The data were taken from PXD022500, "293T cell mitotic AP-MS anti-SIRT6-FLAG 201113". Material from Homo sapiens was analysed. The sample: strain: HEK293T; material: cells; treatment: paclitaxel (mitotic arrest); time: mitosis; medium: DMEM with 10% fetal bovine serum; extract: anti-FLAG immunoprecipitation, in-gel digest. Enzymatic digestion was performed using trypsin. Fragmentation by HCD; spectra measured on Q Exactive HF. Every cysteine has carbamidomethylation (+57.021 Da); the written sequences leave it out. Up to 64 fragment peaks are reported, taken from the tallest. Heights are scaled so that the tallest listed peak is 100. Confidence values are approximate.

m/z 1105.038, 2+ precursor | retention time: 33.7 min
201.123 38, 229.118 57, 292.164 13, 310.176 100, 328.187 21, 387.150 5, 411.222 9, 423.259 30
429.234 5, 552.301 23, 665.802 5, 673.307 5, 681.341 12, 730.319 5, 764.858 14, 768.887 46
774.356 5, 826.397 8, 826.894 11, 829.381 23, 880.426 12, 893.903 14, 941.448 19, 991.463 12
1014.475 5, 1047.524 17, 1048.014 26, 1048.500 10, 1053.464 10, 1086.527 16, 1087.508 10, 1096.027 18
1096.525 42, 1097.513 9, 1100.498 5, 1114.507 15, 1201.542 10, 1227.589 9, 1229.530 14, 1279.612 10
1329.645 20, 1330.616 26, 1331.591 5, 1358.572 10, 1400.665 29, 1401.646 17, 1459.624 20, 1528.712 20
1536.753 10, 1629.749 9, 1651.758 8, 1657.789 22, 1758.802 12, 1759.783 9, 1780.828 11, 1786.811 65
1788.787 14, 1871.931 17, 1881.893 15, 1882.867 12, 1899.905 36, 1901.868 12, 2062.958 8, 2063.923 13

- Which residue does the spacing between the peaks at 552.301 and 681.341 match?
  The match is glutamate (E): gap 129.040, residue mass 129.043.

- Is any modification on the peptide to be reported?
  No, none to report.

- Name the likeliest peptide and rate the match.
  DLVTEDTGVRNEAQEEIYK
Match confidence: 99%

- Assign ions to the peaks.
  a2 at 201.12; b2 at 229.12; y2-18 at 292.16; y2 at 310.18; b3 at 328.19; int QEE at 387.15; b4-18 at 411.22; y3 at 423.26; b4 at 429.23; y4 at 552.30; b6 at 673.31; y5 at 681.34; b14^2 at 764.86; y13^2 at 768.89; b7 at 774.36; y14^2 at 826.40; y14^2+i at 826.89; b15^2 at 829.38; y7 at 880.43; b16^2 at 893.90; y16^2 at 941.45; y8-18 at 991.46; y18^2 at 1047.52; b10 at 1086.53; p-18^2 at 1096.03; p-17^2 at 1096.53; y10 at 1279.61; b12 at 1329.65; b13 at 1400.67; b14 at 1528.71; y13 at 1536.75; b15 at 1657.79; a16 at 1758.80; y15 at 1780.83; b16 at 1786.81; y16 at 1881.89; b17-17 at 1882.87; b17 at 1899.91; b18 at 2062.96